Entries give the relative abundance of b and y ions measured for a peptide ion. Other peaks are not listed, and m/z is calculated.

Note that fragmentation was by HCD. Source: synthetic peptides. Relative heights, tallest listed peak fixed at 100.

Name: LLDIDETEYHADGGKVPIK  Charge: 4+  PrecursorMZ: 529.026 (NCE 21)
147.1128 / 2 y1
227.1754 / 33 b2
342.2024 / 9 b3
349.7316 / 5 y7 2+
357.2496 / 2 y3
395.5523 / 1 y11 3+
455.2864 / 1 b4
472.2490 / 2 y13 3+
511.2931 / 2 y10 2+
515.2632 / 2 y14 3+
553.6055 / 13 y15 3+
591.3002 / 13 y16 3+
592.8248 / 4 y11 2+
629.6425 / 100 y17 3+
656.3301 / 2 b18 3+
657.3461 / 5 y12 2+
667.3372 / 21 y18 3+
707.8699 / 11 y13 2+
772.3912 / 8 y14 2+
829.9047 / 45 y15 2+
886.4467 / 3 y16 2+

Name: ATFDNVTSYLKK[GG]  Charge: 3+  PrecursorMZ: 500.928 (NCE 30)
173.0921 / 63 b2
251.6710 / 1 y3 2+
261.1557 / 24 y1
320.1605 / 1 b3
333.2027 / 4 y4 2+
376.7187 / 3 y5 2+
389.2507 / 56 y2
427.2425 / 3 y6 2+
435.1874 / 8 b4
476.7767 / 4 y7 2+
502.3347 / 47 y3
533.7982 / 2 y8 2+
549.2303 / 19 b5
591.3117 / 3 y9 2+
648.2988 / 15 b6
664.8459 / 5 y10 2+
665.3981 / 41 y4
715.3698 / 1 y11 2+
752.4301 / 82 y5
853.4778 / 100 y6
952.5462 / 13 y7
1066.5891 / 5 y8
1181.6161 / 4 y9

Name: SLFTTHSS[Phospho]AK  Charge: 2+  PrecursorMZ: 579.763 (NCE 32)
147.1128 / 33 y1
201.1234 / 100 b2
218.1499 / 12 y2
348.1918 / 22 b3
385.1483 / 4 y3
406.1709 / 7 y7 2+
449.2395 / 7 b4
472.1803 / 7 y4
479.7051 / 25 y8 2+
536.2472 / 3 y9 2+
550.2871 / 3 b5
609.2392 / 13 y5
687.3461 / 9 b6
710.2869 / 26 y6
811.3346 / 43 y7
958.4030 / 51 y8